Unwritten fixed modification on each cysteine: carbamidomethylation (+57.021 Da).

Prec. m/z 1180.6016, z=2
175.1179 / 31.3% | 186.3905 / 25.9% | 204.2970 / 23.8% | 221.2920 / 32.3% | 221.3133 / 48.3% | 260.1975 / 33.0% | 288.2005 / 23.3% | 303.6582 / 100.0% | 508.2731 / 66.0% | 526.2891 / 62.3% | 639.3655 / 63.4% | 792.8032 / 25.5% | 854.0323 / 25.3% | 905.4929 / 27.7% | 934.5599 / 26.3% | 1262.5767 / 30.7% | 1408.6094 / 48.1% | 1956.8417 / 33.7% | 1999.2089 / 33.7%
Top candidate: [-17.0265]-QTVTLLLTVFGEDDQSQDVLR, probability 90%
PTMs: cyclisation to pyroglutamate on the N-terminus; Molecular formula: C103H166N26O37; Calculated monoisotopic mass: 2359.1907 Da; Matched intensity: 42%; Taxon: Homo sapiens; Measured neutral mass: 2359.189 Da; Stretches of unproven order: Q1-L5, L7-V9, F10-V19
Peak identities: 175.12 y1, 288.20 y2, 508.27 b5-H2O, 526.29 b5, 639.37 b6, 934.56 b9-H2O, 1408.61 y12

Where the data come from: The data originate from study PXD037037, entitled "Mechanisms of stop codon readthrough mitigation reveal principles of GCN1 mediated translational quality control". Organisms in this study: Caenorhabditis elegans and Homo sapiens. Protein cleavage by trypsin. MS instrument: Q Exactive HF | fragmentation: HCD.